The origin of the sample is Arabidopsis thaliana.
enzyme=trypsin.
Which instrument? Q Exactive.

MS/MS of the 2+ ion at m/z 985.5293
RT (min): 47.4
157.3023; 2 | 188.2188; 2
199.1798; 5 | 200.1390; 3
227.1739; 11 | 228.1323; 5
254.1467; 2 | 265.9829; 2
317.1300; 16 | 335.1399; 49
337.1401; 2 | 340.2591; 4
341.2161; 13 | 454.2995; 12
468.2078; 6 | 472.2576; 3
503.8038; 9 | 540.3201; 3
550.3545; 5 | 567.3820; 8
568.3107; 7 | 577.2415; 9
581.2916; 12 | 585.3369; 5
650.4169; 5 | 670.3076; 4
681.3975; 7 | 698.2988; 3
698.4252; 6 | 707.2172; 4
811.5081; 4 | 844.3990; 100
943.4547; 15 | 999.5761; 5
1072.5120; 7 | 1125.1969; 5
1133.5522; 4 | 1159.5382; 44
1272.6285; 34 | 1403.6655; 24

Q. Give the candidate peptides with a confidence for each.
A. {"LLLNLMLSEVPGIGEDEK": "confident, 99%"}

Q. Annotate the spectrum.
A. 199.1798 a2, 200.1390 internal LN-CO, 227.1739 b2, 228.1323 internal LN, 254.1467 internal VPG, 340.2591 b3, 341.2161 internal LLN, 454.2995 b4, 472.2576 internal LNLM, 550.3545 b5-NH3, 567.3820 b5, 577.2415 y5, 681.3975 b6-NH3, 698.4252 b6, 811.5081 b7, 844.3990 y8, 943.4547 y9, 1072.5120 y10, 1159.5382 y11, 1272.6285 y12, 1403.6655 y13

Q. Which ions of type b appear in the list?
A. b2, b3, b4, b5, b6 and b7.

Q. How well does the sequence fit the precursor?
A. Using the theoretical m/z of 985.5294, one obtains an error of -0.1 ppm.

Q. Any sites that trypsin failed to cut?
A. No missed sites.

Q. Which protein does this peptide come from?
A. Internal alternative NAD(P)H-ubiquinone oxidoreductase A1, mitochondrial (NDA1, Q8GWA1), residues 221 to 238; it is shared, with other genes numbering 2.